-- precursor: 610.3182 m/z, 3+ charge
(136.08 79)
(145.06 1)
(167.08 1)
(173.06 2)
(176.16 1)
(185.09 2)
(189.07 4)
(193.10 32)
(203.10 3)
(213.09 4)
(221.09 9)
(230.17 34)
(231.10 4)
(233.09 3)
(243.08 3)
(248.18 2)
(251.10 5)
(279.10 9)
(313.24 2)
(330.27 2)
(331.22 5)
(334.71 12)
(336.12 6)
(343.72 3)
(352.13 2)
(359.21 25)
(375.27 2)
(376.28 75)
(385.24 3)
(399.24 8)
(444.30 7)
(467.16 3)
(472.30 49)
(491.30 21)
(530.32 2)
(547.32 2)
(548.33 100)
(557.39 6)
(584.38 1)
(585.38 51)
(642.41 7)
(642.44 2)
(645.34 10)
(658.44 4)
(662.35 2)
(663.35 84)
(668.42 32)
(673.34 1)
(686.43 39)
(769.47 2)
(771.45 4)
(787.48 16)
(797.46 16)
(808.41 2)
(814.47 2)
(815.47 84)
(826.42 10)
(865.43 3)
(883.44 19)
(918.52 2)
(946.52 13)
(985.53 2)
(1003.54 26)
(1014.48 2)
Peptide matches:
  [+229.1629]-ELLTEMGYDGDK[+229.1629]	0.99
Elemental formula: C74[13C]8H131N15[15N]2O27S
Calculated monoisotopic mass: 1827.9330 Da
Precursor error: -0.1 ppm
Intensity explained: 93%
Bond coverage: 11 of 11
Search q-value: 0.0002
Fragment assignments:
376.28: y1
491.30: y2
548.33: y3
663.35: y4
826.42: y5
883.44: y6
1014.48: y7
359.21: b1
472.30: b2
585.38: b3
686.43: b4
815.47: b5
946.52: b6
1003.54: b7
530.32: y3-18
645.34: y4-18
808.41: y5-18
865.43: y6-18
668.42: b4-18
797.46: b5-18
985.53: b7-18
331.22: a1
444.30: a2
557.39: a3
658.44: a4
787.48: a5
918.52: a6
145.06: DG-28 internal
173.06: DG internal
189.07: MG internal
193.10: GY-28 internal
203.10: TE-28 internal
213.09: TE-18 internal
221.09: GY internal
231.10: TE internal
251.10: YD-28 internal
279.10: YD internal
336.12: GYD internal
352.13: MGY internal
467.16: MGYD internal
136.08: imm(Y)
230.17: tag ion

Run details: The biological material was derived from Drosophila melanogaster. Conditions of this sample: run type: fraction series; strain: w1118; material: thorax (skeletal muscle), male; mixed conditions: age 1 week and 8 weeks; fraction: 12. The peptides result from digestion with trypsin. Recorded with HCD fragmentation (instrument: Orbitrap Fusion).